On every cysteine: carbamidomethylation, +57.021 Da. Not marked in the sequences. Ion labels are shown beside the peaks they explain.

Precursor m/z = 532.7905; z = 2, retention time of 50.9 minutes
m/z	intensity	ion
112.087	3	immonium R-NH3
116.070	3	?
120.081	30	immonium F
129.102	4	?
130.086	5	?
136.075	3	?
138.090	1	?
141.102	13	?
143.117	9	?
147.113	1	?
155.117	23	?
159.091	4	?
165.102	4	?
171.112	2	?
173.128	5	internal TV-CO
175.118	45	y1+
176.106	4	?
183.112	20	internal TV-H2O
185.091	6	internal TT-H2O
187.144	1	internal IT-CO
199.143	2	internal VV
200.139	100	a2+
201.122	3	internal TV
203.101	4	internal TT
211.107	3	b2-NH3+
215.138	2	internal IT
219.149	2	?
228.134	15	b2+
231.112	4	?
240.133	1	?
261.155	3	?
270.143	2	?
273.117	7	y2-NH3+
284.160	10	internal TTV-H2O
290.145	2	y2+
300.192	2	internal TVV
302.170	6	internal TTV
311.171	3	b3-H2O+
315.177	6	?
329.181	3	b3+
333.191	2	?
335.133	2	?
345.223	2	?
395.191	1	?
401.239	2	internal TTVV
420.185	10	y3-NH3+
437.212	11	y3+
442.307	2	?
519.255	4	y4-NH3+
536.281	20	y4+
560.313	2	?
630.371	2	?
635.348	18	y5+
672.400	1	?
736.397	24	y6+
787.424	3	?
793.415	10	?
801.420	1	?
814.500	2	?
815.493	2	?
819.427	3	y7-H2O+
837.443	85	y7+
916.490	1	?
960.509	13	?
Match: NITTVVFDR
Confidence: very high
Calculated mass: 1063.5662 Da; Mass error: +0.2 ppm; Matched intensity: 76%; Bond coverage: 7 of 8; Protein: Large ribosomal subunit protein uL18 (rplR, A0AA87NSZ9); Protein positions: 89-97; Precursor neutral mass: 1063.566 Da

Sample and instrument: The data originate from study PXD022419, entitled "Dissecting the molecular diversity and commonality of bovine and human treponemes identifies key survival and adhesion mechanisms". Recorded for this sample: material: cell pellet. The digesting enzyme was trypsin. Note that the instrument was Q Exactive.